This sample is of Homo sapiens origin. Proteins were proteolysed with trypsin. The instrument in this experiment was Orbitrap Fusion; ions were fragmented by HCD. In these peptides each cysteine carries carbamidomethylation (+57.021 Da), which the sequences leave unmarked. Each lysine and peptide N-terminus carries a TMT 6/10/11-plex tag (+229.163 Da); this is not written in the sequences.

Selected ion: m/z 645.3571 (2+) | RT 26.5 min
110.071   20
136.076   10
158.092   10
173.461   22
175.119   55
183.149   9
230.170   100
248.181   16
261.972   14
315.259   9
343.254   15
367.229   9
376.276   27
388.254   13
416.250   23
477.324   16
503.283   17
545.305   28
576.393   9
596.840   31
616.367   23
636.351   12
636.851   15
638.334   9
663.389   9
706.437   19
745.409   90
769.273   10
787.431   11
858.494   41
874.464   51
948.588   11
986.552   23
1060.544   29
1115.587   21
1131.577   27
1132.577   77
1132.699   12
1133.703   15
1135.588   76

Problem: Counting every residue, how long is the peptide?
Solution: Peptide length = 8 residues.

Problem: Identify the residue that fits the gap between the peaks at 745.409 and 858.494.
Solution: Gap of 113.085 observed, consistent with residue mass 113.084 for leucine or isoleucine (L/I).

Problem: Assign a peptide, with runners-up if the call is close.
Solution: WSLELQER (prob. 99%)

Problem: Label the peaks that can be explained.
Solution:
158.092: y1-NH3
175.119: y1
230.170: intact tag
388.254: a1
416.250: b1
503.283: b2
545.305: y4
616.367: b3
636.351: parent-H2O^2+
636.851: parent-H2O^2+ isotope
745.409: b4
787.431: y6
858.494: b5
874.464: y7
986.552: b6
1115.587: b7

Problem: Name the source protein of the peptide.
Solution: Dynein axonemal heavy chain 17 (DNAH17, Q9UFH2), residues 591 to 598.

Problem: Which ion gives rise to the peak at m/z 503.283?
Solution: That's b2 at m/z 503.283, in other words the first 2 residues (WS), charge 1+.